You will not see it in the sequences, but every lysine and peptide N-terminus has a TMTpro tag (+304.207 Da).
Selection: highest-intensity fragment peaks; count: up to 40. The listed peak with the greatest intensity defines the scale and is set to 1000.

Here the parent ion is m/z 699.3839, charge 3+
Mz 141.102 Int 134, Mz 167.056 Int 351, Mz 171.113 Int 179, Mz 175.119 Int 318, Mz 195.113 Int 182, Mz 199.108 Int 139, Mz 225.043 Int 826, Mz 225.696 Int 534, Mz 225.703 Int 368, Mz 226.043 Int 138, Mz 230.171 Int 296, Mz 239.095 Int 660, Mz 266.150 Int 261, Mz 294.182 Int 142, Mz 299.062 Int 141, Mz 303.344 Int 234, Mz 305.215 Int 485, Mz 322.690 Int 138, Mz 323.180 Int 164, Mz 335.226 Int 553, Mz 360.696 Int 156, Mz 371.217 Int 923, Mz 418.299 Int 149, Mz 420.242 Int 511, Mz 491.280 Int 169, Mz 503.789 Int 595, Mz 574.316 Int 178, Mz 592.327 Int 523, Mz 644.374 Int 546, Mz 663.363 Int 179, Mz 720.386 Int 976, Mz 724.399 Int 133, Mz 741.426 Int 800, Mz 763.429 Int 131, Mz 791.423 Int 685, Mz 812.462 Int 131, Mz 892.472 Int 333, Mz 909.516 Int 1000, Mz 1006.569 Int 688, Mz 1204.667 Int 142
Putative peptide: DATAGATPTPPAPPVSSVR (99%)
Modified residues: only the fixed ones
Elemental formula: C85[13C]7H151N23[15N]2O30
Error: +3.1 ppm
Share of listed intensity explained: 69%
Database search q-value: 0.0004
Residues the ladder does not order: P8-T9, P14-V18
Fragment matches: 171.113 is internal TP-CO | 175.119 is y1+ | 195.113 is internal PP | 199.108 is internal TP | 266.150 is internal PPA | 294.182 is internal PPV | 305.215 is intact tag | 322.690 is y6++ | 371.217 is y7++ | 420.242 is b1+ | 491.280 is b2+ | 503.789 is y10++ | 574.316 is b3-H2O+ | 592.327 is b3+ | 644.374 is y6+ | 663.363 is b4+ | 720.386 is b5+ | 724.399 is y7-NH3+ | 741.426 is y7+ | 763.429 is a6+ | 791.423 is b6+ | 812.462 is y8+ | 892.472 is b7+ | 909.516 is y9+ | 1006.569 is y10+ | 1204.667 is y12+

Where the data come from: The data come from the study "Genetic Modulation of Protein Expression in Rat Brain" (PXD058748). Sample origin: Rattus norvegicus. Conditions of this sample: material: whole brain. The peptides come from proteins digested with trypsin. Peptides were fragmented with HCD and the spectra were recorded on Orbitrap Fusion.